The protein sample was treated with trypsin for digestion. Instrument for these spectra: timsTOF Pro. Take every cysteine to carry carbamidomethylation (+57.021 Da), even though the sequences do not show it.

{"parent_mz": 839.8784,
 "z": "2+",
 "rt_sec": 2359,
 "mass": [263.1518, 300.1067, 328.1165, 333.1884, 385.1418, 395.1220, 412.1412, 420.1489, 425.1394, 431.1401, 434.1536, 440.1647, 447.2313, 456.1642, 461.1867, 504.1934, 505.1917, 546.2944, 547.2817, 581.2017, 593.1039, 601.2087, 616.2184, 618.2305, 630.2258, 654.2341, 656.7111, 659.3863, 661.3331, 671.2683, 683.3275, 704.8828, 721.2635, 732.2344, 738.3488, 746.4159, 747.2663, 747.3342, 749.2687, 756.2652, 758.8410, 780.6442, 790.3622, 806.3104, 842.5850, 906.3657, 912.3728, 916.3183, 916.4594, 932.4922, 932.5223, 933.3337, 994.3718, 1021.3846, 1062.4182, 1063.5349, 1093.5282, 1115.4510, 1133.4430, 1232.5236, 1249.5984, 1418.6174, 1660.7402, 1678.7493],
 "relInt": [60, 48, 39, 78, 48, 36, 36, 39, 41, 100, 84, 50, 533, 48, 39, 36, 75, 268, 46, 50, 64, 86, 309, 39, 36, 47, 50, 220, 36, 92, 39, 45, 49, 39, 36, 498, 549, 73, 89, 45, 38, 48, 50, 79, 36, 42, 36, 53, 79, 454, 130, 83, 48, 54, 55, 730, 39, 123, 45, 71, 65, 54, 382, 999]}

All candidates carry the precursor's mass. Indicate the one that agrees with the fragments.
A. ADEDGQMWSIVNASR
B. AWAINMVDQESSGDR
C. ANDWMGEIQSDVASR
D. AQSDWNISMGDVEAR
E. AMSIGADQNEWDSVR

A - ADEDGQMWSIVNASR. Tally of matched b and y ions: 13 for A, 0 for B, 4 for C, 0 for D and 0 for E.

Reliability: 99%
Matched peaks: 333.1884 (y3), 431.1401 (b4), 447.2313 (y4), 546.2944 (y5), 616.2184 (b6), 659.3863 (y6), 746.4159 (y7), 747.2663 (b7), 916.3183 (b8-17), 932.4922 (y8), 933.3337 (b8), 1063.5349 (y9), 1115.4510 (b10-18), 1133.4430 (b10), 1232.5236 (b11), 1678.7493 (p)